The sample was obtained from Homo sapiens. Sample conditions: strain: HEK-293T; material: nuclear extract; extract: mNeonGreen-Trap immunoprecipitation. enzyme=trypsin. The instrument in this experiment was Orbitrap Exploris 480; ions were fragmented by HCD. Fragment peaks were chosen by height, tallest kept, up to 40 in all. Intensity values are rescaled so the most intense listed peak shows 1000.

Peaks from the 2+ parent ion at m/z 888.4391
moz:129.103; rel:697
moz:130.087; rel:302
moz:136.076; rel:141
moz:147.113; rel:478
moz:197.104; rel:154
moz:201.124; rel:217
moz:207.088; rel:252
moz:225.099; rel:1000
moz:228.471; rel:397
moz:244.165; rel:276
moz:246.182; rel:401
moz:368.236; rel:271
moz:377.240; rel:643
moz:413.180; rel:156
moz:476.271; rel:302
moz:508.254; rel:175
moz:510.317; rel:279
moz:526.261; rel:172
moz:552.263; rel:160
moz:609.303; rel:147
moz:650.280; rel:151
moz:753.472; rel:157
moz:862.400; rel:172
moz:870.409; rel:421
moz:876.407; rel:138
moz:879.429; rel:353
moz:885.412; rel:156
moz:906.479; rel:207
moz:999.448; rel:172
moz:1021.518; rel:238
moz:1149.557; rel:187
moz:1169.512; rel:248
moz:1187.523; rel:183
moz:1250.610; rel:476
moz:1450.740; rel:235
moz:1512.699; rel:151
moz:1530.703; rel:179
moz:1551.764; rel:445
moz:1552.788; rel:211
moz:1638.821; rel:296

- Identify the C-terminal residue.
  K (lysine).

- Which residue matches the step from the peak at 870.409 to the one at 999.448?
  Difference 129.039, in line with glutamate (E) (residue mass 129.043).

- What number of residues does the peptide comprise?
  A total of 16 residues.

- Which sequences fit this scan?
  HSTSLTQDESTLTEVK (confidence 99%)

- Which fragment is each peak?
  129.103 -> y1-H2O | 130.087 -> y1-NH3 | 147.113 -> y1 | 197.104 -> a2 | 201.124 -> internal SL | 207.088 -> b2-H2O | 225.099 -> b2 | 246.182 -> y2 | 413.180 -> b4 | 476.271 -> y4 | 508.254 -> b5-H2O | 526.261 -> b5 | 609.303 -> b6-H2O | 870.409 -> b8 | 879.429 -> precursor-H2O 2+ | 906.479 -> y8 | 999.448 -> b9 | 1021.518 -> y9 | 1149.557 -> y10 | 1169.512 -> b11-H2O | 1187.523 -> b11 | 1250.610 -> y11 | 1450.740 -> y13 | 1512.699 -> b14-H2O | 1530.703 -> b14 | 1551.764 -> y14 | 1638.821 -> y15

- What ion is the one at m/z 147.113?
  m/z 147.113 represents y1, namely the last residue (K), charge 1+.